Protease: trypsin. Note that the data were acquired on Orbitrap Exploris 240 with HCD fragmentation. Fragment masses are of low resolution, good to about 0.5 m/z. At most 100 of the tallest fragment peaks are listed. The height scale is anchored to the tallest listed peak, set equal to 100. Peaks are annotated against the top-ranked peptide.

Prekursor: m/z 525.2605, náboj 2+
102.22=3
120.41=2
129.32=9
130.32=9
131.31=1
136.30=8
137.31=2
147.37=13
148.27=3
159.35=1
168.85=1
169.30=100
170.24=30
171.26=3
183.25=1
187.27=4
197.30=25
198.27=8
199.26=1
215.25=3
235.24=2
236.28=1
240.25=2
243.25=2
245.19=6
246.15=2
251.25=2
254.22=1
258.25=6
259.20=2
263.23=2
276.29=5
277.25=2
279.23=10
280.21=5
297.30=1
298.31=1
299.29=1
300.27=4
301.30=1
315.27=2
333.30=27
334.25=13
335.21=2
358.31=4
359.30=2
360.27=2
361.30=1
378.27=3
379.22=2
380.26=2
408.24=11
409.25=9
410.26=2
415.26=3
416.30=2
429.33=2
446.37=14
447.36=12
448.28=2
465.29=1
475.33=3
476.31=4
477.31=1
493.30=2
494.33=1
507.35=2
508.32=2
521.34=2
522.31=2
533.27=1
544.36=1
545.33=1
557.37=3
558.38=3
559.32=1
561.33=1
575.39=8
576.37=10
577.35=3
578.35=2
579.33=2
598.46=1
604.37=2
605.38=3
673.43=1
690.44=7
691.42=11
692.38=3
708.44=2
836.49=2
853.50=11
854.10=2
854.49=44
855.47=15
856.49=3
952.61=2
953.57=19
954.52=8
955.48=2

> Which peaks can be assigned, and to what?
mz,ion
136.30,imm. Y
147.37,y_1
169.30,a_2
197.30,b_2
258.25,y_2-H2O
276.29,y_2
279.23,y_5-H2O++
333.30,y_3
360.27,b_3
446.37,y_4
475.33,b_4
557.37,y_5-H2O
558.38,y_5-NH3
559.32,y_5-NH3 M+1
575.39,y_5
576.37,a_5
690.44,y_6
836.49,y_7-NH3
853.50,y_7
952.61,y_8

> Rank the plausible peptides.
PVYDELGEK
Confidence in the match: 99%
Next best: none

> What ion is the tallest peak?
The ion a_2 accounts for m/z 169.30: the first 2 residues (PV), charge 1+, minus CO.